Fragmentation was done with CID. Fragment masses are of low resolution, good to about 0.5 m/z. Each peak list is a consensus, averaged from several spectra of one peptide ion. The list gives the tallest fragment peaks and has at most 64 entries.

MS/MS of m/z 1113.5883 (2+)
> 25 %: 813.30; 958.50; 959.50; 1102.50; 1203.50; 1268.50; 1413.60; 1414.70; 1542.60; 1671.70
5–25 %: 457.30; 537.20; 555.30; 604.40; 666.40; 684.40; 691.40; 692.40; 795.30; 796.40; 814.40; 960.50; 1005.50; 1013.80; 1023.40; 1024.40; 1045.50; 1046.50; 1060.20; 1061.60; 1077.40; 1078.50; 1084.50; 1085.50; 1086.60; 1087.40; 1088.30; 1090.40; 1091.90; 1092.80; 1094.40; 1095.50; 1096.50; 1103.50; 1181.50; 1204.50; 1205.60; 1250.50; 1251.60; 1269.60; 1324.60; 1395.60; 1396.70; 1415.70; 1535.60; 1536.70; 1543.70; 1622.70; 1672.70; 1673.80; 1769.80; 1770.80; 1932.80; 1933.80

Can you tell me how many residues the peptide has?
Residue count: 20.

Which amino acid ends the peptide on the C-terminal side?
Lysine (K)

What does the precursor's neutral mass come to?
Evaluating 2 × (m/z − 1.00728) gives 2225.162 Da.

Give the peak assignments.
* 457.30 = y3
* 604.40 = y4
* 691.40 = y5
* 958.50 = y8
* 1045.50 = y9
* 1102.50 = y10
* 1203.50 = y11
* 1413.60 = y13
* 1542.60 = y14
* 1671.70 = y15
* 1013.80 = y18(2+)
* 555.30 = b5
* 684.40 = b6
* 813.30 = b7
* 1023.40 = b9
* 1181.50 = b11
* 1268.50 = b12
* 1535.60 = b15
* 1622.70 = b16
* 1769.80 = b17
* 1932.80 = b18
* 1084.50 = y10-18
* 1085.50 = y10-17
* 1395.60 = y13-18
* 537.20 = b5-18
* 666.40 = b6-18
* 795.30 = b7-18
* 1005.50 = b9-18
* 1250.50 = b12-18
* 692.40 = y5+i
* 814.40 = b7+i
* 959.50 = y8+i
* 1024.40 = b9+i
* 1046.50 = y9+i
* 1086.60 = y10-17+i
* 1103.50 = y10+i
* 1204.50 = y11+i
* 1269.60 = b12+i
* 1414.70 = y13+i
* 1536.70 = b15+i
* 1543.70 = y14+i
* 1672.70 = y15+i
* 1770.80 = b17+i
* 1933.80 = b18+i

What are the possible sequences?
TVQLIEEPITGSPGLSFYFK
Confidence: 99%

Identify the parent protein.
Beta-mannosidase (Manba, Q4FZV0), residues 325 to 344.

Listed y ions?
y3, y4, y5, y8, y9, y10, y11, y13, y14, y15 and y18.

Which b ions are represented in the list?
b5, b6, b7, b9, b11, b12, b15, b16, b17 and b18.

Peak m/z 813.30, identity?
For m/z 813.30, the assignment is b7: the first 7 residues (TVQLIEE), charge 1+.